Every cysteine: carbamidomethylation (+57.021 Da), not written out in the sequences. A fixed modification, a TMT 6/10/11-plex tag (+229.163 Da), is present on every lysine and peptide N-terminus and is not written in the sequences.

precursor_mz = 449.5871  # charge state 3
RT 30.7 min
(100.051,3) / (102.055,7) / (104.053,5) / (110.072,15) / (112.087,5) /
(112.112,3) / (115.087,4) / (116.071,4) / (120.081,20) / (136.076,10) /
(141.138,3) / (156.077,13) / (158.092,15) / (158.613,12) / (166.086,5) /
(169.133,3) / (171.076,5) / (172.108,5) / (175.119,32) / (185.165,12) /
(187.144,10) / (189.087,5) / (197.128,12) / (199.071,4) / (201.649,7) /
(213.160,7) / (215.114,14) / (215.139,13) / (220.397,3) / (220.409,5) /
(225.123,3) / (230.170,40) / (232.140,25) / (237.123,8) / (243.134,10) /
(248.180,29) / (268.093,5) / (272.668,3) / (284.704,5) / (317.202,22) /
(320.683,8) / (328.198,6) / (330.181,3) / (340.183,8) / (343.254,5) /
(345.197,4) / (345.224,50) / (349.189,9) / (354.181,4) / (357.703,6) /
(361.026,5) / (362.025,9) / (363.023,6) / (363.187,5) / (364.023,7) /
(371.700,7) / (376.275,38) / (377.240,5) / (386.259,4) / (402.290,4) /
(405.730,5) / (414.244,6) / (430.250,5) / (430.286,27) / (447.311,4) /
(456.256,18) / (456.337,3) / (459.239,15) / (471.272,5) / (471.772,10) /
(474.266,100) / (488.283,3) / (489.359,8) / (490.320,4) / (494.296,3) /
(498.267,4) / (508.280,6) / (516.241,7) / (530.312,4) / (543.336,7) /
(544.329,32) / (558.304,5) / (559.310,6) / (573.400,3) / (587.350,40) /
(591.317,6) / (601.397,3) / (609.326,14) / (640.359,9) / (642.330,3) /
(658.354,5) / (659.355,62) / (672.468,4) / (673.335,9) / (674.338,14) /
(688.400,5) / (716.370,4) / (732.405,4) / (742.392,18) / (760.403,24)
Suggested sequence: SLNDTIEIGR
Posterior probability: 99%
Molecular formula: C54[13C]4H100N15[15N]O20
Precursor error: -0.7 ppm
Intensity explained: 55%
Backbone bonds with an ion: 9 of 9
Protein's organism: Oceanidesulfovibrio marinus
Neutral mass: 1345.739 Da
Order not shown by the fragments: none
Labelled peaks: imm(E) at 102.055, imm(R-NH3) at 112.087, y1-NH3 at 158.092, y1 at 175.119, int(TI-CO) at 187.144, int(TI-H2O) at 197.128, y2-NH3 at 215.114, int(TI) at 215.139, int(IE-H2O) at 225.123, whole tag at 230.170, y2 at 232.140, int(IE) at 243.134, b1 at 317.202, y3-NH3 at 328.198, y3 at 345.224, a2 at 402.290, b2 at 430.286, y4-H2O at 456.256, y8(2+) at 459.239, y4 at 474.266, b3 at 544.329, y5 at 587.350, b4-NH3 at 642.330, b4 at 659.355, y6 at 688.400, a5 at 732.405, b5-H2O at 742.392, b5 at 760.403

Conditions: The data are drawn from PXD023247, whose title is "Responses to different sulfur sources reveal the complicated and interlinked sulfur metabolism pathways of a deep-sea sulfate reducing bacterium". The sample analysed here came from Oceanidesulfovibrio marinus. Experimental condition: run type: fraction series; strain: CS1; material: cells. Protease used: trypsin. MS/MS on Q Exactive Plus, fragmentation by HCD.